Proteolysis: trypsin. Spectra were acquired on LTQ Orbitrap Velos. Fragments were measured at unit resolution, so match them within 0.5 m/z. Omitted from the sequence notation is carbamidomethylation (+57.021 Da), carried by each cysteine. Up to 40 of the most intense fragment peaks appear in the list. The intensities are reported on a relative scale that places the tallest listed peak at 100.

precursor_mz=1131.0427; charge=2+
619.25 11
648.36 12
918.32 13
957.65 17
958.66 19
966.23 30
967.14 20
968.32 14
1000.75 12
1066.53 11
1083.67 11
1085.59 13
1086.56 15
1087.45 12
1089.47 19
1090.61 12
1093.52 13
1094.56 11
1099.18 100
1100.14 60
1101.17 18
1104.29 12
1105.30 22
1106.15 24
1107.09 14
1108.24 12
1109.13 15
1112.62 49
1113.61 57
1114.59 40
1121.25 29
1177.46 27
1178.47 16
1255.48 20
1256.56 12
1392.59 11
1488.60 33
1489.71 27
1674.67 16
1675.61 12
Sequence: IM[Oxidation]NVLGEPVDMKGEIGEEER - 0.90
Molecular formula: C94H157N25O35S2
Theoretical neutral mass: 2260.0715 Da
Precursor error: -0.3 ppm
Backbone bonds with an ion: 5 of 19
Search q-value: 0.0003
Neutral mass: 2260.071 Da
Matched peaks: y5+ 619.25 | y8+ 918.32 | b10-H2O+ 1066.53 | y10+ 1177.46 | y10+ 13C 1178.47 | y13+ 1488.60 | y13+ 13C 1489.71 | y15+ 1674.67 | y15+ 13C 1675.61